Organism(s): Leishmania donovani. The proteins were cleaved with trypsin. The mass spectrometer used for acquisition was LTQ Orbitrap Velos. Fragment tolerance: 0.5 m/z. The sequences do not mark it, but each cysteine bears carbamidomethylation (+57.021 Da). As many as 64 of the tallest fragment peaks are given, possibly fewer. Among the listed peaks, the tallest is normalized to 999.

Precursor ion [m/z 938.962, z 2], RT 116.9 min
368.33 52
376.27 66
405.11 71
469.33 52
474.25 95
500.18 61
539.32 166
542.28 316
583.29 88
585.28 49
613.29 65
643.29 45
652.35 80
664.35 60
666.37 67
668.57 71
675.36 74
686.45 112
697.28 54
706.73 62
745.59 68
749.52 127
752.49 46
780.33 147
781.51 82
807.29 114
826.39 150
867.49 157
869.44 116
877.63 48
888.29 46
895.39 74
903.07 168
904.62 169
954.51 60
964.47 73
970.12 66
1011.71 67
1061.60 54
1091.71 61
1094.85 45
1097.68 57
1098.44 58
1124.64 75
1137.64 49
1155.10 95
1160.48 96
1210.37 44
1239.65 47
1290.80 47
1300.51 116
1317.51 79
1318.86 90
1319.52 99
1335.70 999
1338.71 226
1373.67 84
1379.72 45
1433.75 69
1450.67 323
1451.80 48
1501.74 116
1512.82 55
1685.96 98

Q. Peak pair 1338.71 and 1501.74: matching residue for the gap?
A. The interval measures 163.03 and matches tyrosine (Y), residue mass 163.06.

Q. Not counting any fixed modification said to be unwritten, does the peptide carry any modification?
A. Nope.

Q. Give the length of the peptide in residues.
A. 18 residues.

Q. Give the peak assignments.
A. y3 (376.27) | y4 (539.32) | y5 (652.35) | y7 (780.33) | y8 (867.49) | y11 (1124.64) | y13 (1335.70) | y13 2+ (668.57) | y14 (1450.67) | b5 (542.28) | b11 (1097.68) | b14 (1338.71) | b15 (1501.74) | y14-NH3 (1433.75) | b12-NH3 (1137.64) | y7 isotope (781.51) | y14 isotope (1451.80)

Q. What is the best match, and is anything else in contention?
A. AIELDPNGEASGALYSNR [very high]

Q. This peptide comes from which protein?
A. Stress-inducible protein STI1 homolog (CGC20_29875, A0A504XIH4), residues 27 to 44; the same sequence is also encoded elsewhere (other genes: 1).

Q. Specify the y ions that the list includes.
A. y3, y4, y5, y7, y8, y11, y13 and y14.

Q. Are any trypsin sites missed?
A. No missed cleavages.